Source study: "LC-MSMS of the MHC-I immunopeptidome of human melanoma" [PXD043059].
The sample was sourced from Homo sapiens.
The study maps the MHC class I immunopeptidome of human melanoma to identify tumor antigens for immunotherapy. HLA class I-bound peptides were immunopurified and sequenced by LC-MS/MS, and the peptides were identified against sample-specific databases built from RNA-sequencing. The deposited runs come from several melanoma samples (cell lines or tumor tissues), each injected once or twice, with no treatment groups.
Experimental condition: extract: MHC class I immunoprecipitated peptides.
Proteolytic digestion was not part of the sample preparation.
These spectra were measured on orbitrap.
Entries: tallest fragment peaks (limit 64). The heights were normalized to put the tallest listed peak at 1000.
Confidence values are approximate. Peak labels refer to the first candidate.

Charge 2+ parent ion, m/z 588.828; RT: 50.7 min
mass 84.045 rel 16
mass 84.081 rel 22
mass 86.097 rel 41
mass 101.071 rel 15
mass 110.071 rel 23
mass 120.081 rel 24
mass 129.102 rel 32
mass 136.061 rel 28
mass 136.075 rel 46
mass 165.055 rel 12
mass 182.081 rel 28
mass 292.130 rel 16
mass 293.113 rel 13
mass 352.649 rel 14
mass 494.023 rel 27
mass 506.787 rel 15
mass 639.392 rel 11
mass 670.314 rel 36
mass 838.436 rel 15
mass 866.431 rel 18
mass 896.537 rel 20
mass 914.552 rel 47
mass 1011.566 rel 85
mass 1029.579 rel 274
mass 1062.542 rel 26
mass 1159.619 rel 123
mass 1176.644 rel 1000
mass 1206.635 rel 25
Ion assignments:
b5: 639.392
b7 +TR: 896.537
b8 +D: 1011.566
prec: 1176.644
Imm-Q-NH3: 84.045
Imm-L/I: 86.097
Imm-Q: 101.071
Imm-F: 120.081
Top hit: RIQQITRDF
Chance of being right: 0.90
Calculated monoisotopic mass: 1175.6411 Da
Intensity explained: 59%
Backbone bonds with an ion: 3 of 8
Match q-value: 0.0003
Protein match: Vigilin (HDLBP, Q00341)
Order not fixed by the main ion series: R1-I5, T6-R7